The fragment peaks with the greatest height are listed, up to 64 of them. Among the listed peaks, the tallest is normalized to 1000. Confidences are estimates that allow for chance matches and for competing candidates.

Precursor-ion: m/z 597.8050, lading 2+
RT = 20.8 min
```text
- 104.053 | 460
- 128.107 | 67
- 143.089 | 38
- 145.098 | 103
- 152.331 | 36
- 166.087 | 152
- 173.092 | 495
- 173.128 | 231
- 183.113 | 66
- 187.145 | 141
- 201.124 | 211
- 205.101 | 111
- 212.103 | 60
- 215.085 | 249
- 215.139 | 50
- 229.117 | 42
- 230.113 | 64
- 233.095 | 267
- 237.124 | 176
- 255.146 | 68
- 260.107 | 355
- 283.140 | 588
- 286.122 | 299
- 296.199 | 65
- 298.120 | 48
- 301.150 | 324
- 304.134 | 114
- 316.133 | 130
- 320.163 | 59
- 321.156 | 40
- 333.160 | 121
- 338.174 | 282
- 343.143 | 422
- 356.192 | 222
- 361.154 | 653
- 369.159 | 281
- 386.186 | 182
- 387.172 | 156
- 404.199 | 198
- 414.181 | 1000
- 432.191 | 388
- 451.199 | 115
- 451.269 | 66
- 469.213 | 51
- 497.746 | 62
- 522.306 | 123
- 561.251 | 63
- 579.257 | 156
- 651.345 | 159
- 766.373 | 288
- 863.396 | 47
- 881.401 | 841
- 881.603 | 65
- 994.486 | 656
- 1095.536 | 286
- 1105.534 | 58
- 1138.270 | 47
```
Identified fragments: {"y3": 451.269, "y4": 522.306, "y5": 651.345, "y6": 766.373, "y7": 881.401, "y8": 994.486, "y8++": 497.746, "y9": 1095.536, "b2": 201.124, "y2-NH3": 321.156, "y7-H2O": 863.396, "b2-H2O": 183.113, "b3-H2O": 296.199, "a2": 173.128}
Best match: VTIDDEALYR
Posterior probability: 0.99
Monoisotopic mass: 1193.5928 Da
Precursor error: +2.2 ppm
Matched intensity: 26%
Cleavages seen: 7 of 9
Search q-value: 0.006
Neutral mass: 1193.595 Da
Residues whose order the peaks leave open: L8-R10

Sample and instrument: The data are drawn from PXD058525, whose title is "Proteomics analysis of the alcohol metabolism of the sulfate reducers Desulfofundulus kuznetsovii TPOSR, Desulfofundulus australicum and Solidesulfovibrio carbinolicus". The sample: organism: Desulfofundulus kuznetsovii; strain: TPOSR; material: cells; genotype: wild type; treatment: electron donor: lactate (control); dose: 20 mM; time: mid-exponential phase; setting: 55 °C. Digestion: trypsin. Data were collected with HCD fragmentation on Orbitrap Exploris 480.